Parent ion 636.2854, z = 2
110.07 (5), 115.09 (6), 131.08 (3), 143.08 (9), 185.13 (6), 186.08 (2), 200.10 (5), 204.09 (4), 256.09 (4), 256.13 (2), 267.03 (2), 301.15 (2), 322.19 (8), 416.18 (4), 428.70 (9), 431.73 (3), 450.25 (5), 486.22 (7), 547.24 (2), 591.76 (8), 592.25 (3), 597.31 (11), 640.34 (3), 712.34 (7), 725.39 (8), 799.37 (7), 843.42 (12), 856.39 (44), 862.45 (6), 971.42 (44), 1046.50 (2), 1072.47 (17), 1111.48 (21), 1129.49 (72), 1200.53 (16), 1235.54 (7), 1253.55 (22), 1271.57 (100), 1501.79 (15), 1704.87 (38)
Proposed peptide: AAGTDGSDFQHR[+10.0083]
Posterior probability: 99%
Precursor mass error: -0.3 ppm | Share of listed intensity explained: 75% | Bond coverage: 11 of 11 | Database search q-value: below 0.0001 | From protein: Protein jagunal homolog 1 (JAGN1, Q8N5M9) | Residues whose order the peaks leave open: none
Marked peaks:
110.07 5 H immonium
115.09 6 a2
131.08 3 ?
143.08 9 b2
185.13 6 y1
186.08 2 ?
200.10 5 b3
204.09 4 ?
256.09 4 ?
256.13 2 ?
267.03 2 ?
301.15 2 b4
322.19 8 y2
416.18 4 b5
428.70 9 y7(2+)
431.73 3 ?
450.25 5 y3
486.22 7 y8(2+)
547.24 2 ?
591.76 8 y11-H2O(2+)
592.25 3 y11-NH3(2+)
597.31 11 y4
640.34 3 ?
712.34 7 y5
725.39 8 ?
799.37 7 y6
843.42 12 ?
856.39 44 y7
862.45 6 ?
971.42 44 y8
1046.50 2 ?
1072.47 17 y9
1111.48 21 y10-H2O
1129.49 72 y10
1200.53 16 y11
1235.54 7 ?
1253.55 22 ?
1271.57 100 precursor
1501.79 15 ?
1704.87 38 ?

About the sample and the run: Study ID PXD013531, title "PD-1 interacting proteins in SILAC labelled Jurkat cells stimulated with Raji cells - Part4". Taxonomy: Homo sapiens. The sample: strain: Jurkat T cells with heavy-labelled Raji B cells; material: PD-1-OST affinity-purified complexes from cell lysate; extract: Strep-Tactin affinity purification. The protease here was trypsin. The mass spectrometer used for acquisition was Orbitrap Fusion Lumos. Fragments with a clear isotope pattern were recalculated as singly charged ions.